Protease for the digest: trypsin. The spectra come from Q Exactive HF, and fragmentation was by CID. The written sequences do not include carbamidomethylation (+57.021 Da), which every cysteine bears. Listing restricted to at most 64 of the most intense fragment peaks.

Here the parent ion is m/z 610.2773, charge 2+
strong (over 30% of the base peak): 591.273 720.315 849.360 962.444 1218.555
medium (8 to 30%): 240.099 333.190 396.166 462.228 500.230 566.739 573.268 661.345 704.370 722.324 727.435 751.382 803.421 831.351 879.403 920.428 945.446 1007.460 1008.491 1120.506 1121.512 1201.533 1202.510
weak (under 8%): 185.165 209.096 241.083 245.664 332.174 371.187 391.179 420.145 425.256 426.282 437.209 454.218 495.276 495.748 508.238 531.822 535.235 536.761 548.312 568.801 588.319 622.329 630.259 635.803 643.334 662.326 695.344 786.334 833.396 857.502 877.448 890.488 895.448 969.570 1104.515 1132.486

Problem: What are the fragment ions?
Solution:
240.099: b2-18
241.083: b2-17
333.190: y3
371.187: b3
462.228: y4
500.230: b4
573.268: y5-18
591.273: y5
720.315: y6
831.351: y7-18
849.360: y7
962.444: y8

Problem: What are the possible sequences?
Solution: EQLEEEESAR
Est. probability: 0.99

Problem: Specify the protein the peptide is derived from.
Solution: Myosin-9 (Myh9, Q8VDD5), residues 950 to 959.